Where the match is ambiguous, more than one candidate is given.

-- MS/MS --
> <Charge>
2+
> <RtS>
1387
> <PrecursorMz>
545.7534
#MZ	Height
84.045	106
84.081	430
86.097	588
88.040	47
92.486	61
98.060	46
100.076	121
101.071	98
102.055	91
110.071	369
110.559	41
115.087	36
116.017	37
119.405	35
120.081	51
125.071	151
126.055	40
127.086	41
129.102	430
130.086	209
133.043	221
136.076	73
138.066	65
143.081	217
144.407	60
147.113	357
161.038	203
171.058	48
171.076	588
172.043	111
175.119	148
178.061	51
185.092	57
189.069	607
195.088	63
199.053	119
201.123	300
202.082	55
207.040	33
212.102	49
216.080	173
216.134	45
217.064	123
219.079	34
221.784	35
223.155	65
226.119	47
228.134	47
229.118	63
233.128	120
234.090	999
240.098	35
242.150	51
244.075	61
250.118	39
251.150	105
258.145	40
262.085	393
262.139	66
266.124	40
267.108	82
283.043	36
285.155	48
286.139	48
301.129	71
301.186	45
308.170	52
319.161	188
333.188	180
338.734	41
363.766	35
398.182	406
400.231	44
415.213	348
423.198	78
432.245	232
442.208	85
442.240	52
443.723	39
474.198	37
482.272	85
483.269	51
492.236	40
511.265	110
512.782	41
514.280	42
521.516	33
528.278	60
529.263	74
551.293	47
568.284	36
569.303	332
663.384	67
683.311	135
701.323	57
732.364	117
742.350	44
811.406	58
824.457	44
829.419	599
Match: C(cam)TPYHIGDK (confident)
Chemical formula: C47H71N13O15S
Matched intensity: 55%
Bonds covered: 7 of 8
Source protein: Kynurenine 3-monooxygenase (KMO, A0A671TTI4)
Taxon: Sparus aurata
Neutral mass: 1089.492 Da
Stretches of unproven order: C1-T2
Explained peaks: a2 at 234.090, y7 at 829.419, immonium L/I at 86.097, immonium K-NH3 at 84.081, y1-H2O at 129.102, internal PYH at 398.182, b2 at 262.085, immonium H at 110.071, y1 at 147.113, y7 2+ at 415.213, y5 at 569.303, y4 at 432.245, a1 at 133.043, y1-NH3 at 130.086, y3 at 319.161, internal PYHIGD at 683.311, y6 at 732.364, internal PYHI at 511.265, internal HI at 251.150, internal HIGD at 423.198, immonium Y at 136.076, internal YH at 301.129, y2 at 262.139, internal HI-CO at 223.155, b2-H2O at 244.075, y7-H2O at 811.406, internal HIG at 308.170, internal IGD at 286.139, y5 2+ at 285.155, immonium D at 88.040, y5-H2O at 551.293, internal PYHIG at 568.284

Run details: Biological source: Sparus aurata. Recorded for this sample: material: liver; trial: net handling; time: 45 days. The digest was prepared with trypsin. Spectra were acquired on Q Exactive.